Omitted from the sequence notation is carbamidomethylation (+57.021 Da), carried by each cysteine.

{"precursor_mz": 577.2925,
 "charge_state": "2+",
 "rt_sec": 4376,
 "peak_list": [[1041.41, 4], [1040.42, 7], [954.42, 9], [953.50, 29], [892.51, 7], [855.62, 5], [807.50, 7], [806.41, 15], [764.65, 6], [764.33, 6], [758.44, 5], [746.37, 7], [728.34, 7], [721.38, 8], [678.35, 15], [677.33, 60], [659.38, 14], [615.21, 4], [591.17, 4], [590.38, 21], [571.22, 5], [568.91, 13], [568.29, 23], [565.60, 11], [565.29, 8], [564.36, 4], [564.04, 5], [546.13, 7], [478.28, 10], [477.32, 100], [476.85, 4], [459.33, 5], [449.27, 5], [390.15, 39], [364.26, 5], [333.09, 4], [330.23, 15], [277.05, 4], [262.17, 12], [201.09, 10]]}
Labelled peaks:
262.17,y2
333.09,y3
390.15,y4
590.38,y6
677.33,y7
806.41,y8
953.50,y9
1040.42,y10
201.09,b2
564.36,b5
764.33,b7
892.51,b9
330.23,b3-H2O
546.13,b5-H2O
746.37,b7-H2O
449.27,a4
477.32,y5 or b4
659.38,b6-H2O or y7-H2O
568.29,precursor-H2O^2
678.35,y7+i
807.50,y8+i
954.42,y9+i
1041.41,y10+i
Peptide: ISFESLSGASR
ID confidence: 99%
Mods: none | Theoretical neutral mass: 1152.5775 Da | Matched intensity: 79% | Cleavages seen: 8 of 10 | Organism: Prymnesium parvum | Stretches of unproven order: L6-S7, S10-R11

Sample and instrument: The analysed material came from Prymnesium parvum. The proteins were cleaved with trypsin. Tandem mass spectra were obtained on Orbitrap Fusion by means of CID fragmentation. Low-resolution MS/MS; allow 0.5 m/z on fragment masses.